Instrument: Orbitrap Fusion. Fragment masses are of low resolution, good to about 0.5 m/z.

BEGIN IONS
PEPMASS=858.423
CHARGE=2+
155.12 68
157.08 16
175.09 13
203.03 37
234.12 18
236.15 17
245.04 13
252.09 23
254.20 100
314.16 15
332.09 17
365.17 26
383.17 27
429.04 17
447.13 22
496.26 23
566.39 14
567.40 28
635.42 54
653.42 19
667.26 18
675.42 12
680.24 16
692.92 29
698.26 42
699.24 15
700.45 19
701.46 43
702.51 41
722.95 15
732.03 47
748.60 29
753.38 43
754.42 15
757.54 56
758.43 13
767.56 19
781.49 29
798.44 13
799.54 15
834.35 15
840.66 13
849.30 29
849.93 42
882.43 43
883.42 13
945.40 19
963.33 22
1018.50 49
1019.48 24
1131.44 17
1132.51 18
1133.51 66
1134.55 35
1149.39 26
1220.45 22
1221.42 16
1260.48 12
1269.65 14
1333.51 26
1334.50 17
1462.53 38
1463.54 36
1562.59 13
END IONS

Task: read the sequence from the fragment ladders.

Precursor m/z = 858.423, charge = 2+, neutral mass = 1714.831 Da.

y series (read from the C-terminus; start 19.018, water plus a proton):
y(n) 155.12: +136.10 = unidentified residues
y(n) 254.20: +99.08 = V
y(n) 383.17: +128.97 = E
y(n) 496.26: +113.09 = L/I
y(n) 753.38: +257.12 = a gap, perhaps A + W, or C(+57.02) + P, or E + K/Q, or R + T
y(n) 882.43: +129.05 = E
y(n) 1018.50: +136.07 = unidentified residues
y(n) 1133.51: +115.01 = D
y(n) 1269.65: +136.14 = unidentified residues
The gap from the last y ion to the whole peptide (MH+) is 446.19, which corresponds to unidentified residues

b ions: N-terminus first, starting mass one proton (1.007):
b2 203.03: +202.02 = a gap, perhaps A + M, or D + S, or T + T
b3 332.09: +129.06 = E
b4 447.13: +115.04 = D
b6 698.26: +251.13 = a gap, perhaps H + N
b(n) 834.35: +136.09 = unidentified residues
b(n) 963.33: +128.98 = E
b(n) 1149.39: +186.06 = a gap, perhaps W, or A + D, or E + G, or S + V
b(n) 1220.45: +71.06 = A
b(n) 1333.51: +113.06 = L/I
b(n) 1462.53: +129.02 = E
The whole peptide (MH+ - H2O) lies 235.30 above the last b ion, matching unidentified residues

These steps get as far as [gap 202.02]ED[gap 136.14]D[gap 136.09]E[gap 186.06]ALEV[gap 136.10], leaving the gaps open. L = Leu or Ile.

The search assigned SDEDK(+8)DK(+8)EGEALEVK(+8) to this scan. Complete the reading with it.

Gap 202.02 -> SD (202.059)
Gap 136.14 -> K(+8) (136.109)
Gap 136.09 -> K(+8) (136.109)
Gap 186.06 -> GE (186.064)
Gap 136.10 -> K(+8) (136.109)
The whole peptide comes to 1714.832 Da, against 1714.831 measured.

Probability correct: 0.99
Fragment ions:
155.12 → y1
175.09 → a2
203.03 → b2
236.15 → y2-H2O
254.20 → y2
314.16 → b3-H2O
332.09 → b3
365.17 → y3-H2O
383.17 → y3
429.04 → b4-H2O
447.13 → b4
496.26 → y4
567.40 → y5 or y10++
635.42 → y11++
667.26 → b12++
680.24 → b6-H2O
692.92 → y12++
698.26 → b6
699.24 → b6 isotope
732.03 → b13++
753.38 → y7
754.42 → y7 isotope
757.54 → y13++
781.49 → b14++
834.35 → b7
849.30 → precursor-H2O++
882.43 → y8
883.42 → y8 isotope
945.40 → b8-H2O
963.33 → b8
1018.50 → y9
1019.48 → y9 isotope
1131.44 → b10-H2O
1132.51 → b10-NH3
1133.51 → y10
1134.55 → y10 isotope
1149.39 → b10
1220.45 → b11
1221.42 → b11 isotope
1269.65 → y11
1333.51 → b12
1334.50 → b12 isotope
1462.53 → b13
1463.54 → b13 isotope